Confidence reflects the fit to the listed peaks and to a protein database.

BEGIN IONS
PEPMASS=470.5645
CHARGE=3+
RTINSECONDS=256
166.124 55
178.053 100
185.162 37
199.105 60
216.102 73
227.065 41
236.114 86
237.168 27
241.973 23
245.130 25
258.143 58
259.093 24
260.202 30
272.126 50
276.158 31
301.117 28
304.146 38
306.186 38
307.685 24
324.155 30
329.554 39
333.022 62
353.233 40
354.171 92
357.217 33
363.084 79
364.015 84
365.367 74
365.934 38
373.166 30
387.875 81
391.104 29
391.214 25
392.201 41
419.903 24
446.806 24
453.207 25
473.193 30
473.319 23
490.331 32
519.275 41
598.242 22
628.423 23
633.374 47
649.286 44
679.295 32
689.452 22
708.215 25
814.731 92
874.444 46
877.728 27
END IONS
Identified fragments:
276.158  y2
519.275  y4
258.143  b2
373.166  b3
649.286  b5
307.685  y5-H2O²⁺
Match: KEDFEELKDEK
Confidence: highly likely, 90%
Chemical formula: C61H96N14O24
Calculated monoisotopic mass: 1408.6722 Da
Intensity explained: 10%
Cleavages seen: 5 of 10
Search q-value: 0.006
Taxon: Plasmodium falciparum

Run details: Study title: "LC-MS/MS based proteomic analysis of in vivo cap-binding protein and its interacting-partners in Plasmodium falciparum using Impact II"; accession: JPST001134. This sample is of Plasmodium falciparum 3D7 origin. Conditions of this sample: strain: 3D7. Digested with trypsin. Data were collected on impact II.